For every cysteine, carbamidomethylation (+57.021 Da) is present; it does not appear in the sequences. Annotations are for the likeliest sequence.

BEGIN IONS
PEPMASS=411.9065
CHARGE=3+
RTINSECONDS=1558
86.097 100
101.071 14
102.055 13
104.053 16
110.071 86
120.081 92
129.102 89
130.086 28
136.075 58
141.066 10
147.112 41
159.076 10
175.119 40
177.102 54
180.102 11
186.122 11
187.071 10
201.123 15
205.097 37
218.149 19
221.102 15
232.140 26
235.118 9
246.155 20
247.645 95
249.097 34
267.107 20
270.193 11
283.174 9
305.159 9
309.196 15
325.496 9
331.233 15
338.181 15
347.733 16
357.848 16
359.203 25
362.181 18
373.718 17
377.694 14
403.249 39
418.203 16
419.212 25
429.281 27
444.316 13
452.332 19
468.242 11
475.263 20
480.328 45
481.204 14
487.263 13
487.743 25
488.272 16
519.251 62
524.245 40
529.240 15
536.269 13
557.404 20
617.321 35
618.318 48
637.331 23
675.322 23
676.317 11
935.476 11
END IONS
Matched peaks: 175.12 [y1 +R], 246.16 [y2 +A], 617.32 [y5 +EIE], 377.69 [y6++ +H], 270.19 [b2 +RI], 480.33 [b4 +PL], 309.20 [b5++ +H], 373.72 [b6++ +E], 452.33 [a4], 86.10 [Imm-L/I], 102.06 [Imm-E], 110.07 [Imm-H]
Best candidate: RIPLHEIEAR 99%
Precursor mass error: -1.0 ppm | Share of listed intensity explained: 24% | Cleavages seen: 6 of 9 | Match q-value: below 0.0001 | From protein: Mitochondrial-processing peptidase subunit beta (100115333, A0A7M6UG10) | Protein positions: 420-429 | Measured neutral mass: 1232.698 Da

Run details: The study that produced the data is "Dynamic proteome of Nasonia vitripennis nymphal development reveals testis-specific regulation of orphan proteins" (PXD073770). The sample was obtained from Nasonia vitripennis. Protease used: trypsin. Instrument | Q Exactive HF.